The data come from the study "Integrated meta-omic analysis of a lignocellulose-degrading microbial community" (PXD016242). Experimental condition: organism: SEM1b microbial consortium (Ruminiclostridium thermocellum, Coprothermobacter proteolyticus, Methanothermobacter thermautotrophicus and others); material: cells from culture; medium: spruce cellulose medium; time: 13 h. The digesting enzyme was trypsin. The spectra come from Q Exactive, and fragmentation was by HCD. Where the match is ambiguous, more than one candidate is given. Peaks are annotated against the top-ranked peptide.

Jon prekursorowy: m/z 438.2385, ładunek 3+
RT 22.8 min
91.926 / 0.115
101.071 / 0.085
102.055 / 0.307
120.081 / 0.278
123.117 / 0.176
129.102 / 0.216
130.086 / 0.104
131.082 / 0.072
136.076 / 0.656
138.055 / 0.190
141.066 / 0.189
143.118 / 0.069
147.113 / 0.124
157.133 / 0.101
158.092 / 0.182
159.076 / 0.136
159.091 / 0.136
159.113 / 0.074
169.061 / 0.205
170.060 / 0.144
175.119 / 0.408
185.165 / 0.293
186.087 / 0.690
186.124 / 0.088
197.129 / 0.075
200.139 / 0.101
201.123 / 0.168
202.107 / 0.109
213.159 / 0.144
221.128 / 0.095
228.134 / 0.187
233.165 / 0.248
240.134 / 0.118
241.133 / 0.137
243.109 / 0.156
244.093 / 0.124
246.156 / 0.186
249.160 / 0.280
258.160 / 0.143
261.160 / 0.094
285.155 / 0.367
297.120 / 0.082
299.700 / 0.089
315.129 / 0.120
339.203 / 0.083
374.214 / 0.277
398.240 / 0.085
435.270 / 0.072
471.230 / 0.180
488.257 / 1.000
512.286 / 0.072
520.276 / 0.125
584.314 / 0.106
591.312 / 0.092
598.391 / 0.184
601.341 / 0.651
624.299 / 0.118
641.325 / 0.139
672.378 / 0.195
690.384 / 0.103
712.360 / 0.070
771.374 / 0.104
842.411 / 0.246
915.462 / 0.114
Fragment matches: y4 488.257 | b2 186.087 | y5 601.341 | y1 175.119 | b3 285.155 | immonium E 102.055 | internal VL-CO 185.165 | y3 374.214 | b2-NH3 169.061 | y6 672.378 | internal LN 228.134 | y2 246.156 | a2 158.092 | y4-NH3 471.230 | internal NQ 243.109 | internal VL 213.159 | b6 641.325 | internal NE 244.093 | internal NEA 315.129 | b6-NH3 624.299 | y8 915.462 | y5-NH3 584.314 | internal LN-CO 200.139 | b4 398.240 | immonium Q 101.071 | internal NEA-H2O 297.120 | b5 512.286 | b7 712.360
Hits:
1. ANVLNEALNQAR	99%
Elemental formula: C54H93N19O19; Bond coverage: 10 of 11; Protein match: Aminoglycoside phosphotransferase (Cthe_0424, A3DCI3); Organism: Acetivibrio thermocellus